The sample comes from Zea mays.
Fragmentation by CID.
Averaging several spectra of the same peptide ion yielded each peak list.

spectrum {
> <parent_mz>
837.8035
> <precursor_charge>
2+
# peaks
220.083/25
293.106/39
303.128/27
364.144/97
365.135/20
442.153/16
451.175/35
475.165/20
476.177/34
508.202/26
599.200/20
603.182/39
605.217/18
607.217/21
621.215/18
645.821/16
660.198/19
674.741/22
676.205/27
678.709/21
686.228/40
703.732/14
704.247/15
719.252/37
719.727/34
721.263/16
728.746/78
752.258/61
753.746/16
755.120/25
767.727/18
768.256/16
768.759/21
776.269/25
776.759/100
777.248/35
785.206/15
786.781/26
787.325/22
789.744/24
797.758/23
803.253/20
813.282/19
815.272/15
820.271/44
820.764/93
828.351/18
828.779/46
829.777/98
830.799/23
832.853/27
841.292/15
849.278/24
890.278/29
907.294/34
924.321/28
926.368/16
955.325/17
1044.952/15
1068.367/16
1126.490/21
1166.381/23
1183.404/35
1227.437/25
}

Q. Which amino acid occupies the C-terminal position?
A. Serine (S)

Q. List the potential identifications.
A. YEASGDESDNDGNTNS 0.99

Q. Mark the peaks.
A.
364.144	b(3)
752.258	b(7)
828.779	p-H2O^2+
293.106	b(2)
451.175	b(4)
1183.404	b(11)
303.128	y(3)-H2O
508.202	b(5)
220.083	y(2)
1166.381	b(11)-NH3
607.217	y(6)
475.165	y(5)-NH3
605.217	b(6)-H2O
721.263	y(7)
1068.367	b(10)
704.247	y(7)-NH3

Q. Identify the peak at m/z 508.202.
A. The peak at m/z 508.202 comes from b(5), that is, the first 5 residues (YEASG), charge 1+.